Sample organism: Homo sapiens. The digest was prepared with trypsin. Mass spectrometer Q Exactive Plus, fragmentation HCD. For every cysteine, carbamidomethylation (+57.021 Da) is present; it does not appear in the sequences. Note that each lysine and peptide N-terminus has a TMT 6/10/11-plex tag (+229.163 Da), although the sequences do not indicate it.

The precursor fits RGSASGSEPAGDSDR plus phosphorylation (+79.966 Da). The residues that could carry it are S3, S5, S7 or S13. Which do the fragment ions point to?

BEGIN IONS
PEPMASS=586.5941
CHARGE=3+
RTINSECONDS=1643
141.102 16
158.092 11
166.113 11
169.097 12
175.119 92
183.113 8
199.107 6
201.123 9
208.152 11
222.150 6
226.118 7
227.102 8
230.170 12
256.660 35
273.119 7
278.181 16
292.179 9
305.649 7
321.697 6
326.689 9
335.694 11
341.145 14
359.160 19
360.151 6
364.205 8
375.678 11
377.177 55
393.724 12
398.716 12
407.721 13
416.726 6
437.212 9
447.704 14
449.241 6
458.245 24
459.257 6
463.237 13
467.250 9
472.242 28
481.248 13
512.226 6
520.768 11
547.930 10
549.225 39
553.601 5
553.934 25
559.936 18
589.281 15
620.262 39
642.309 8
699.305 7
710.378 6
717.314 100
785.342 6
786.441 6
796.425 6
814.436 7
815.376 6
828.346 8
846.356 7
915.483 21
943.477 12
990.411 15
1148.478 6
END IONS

Position of the modification: S3. Written out: RGS(ph)ASGSEPAGDSDR. Evidence: b3(2+) at 305.649 and y12 at 1148.478. Fits S3. Does not fit S5. Agreement with b3(2+) at 305.649, y10 at 990.411 and y12 at 1148.478 is found for S3 but not for S7. Looking at y3 at 377.177, y5 at 549.225 and y7 at 717.314, the match is with S3, not with S13.

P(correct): 99%
Fragment annotation: 175.12 (y1); 377.18 (y3); 549.23 (y5); 620.26 (y6); 717.31 (y7); 359.16 (y7(2+)); 846.36 (y8); 990.41 (y10); 1148.48 (y12); 222.15 (b2(2+)); 305.65 (b3(2+)); 158.09 (y1-17); 273.12 (y2-17); 360.15 (y3-17); 699.31 (y7-18); 828.35 (y8-18); 256.66 (b3-98(2+)); 292.18 (b4-98(2+)); 335.69 (b5-98(2+)); 375.68 (b5-18(2+)); 364.21 (b6-98(2+)); 814.44 (b7-98); 407.72 (b7-98(2+)); 447.70 (b7-18(2+)); 943.48 (b8-98); 472.24 (b8-98(2+)); 512.23 (b8-18(2+)); 520.77 (b9-98(2+)); 642.31 (b12-98(2+)); 553.93 (precursor-98(3+)); 141.10 (PA-28 internal); 169.10 (PA internal); 199.11 (EP-28 internal); 226.12 (PAG internal); 227.10 (EP internal); 341.15 (PAGD internal); 230.17 (cleaved tag)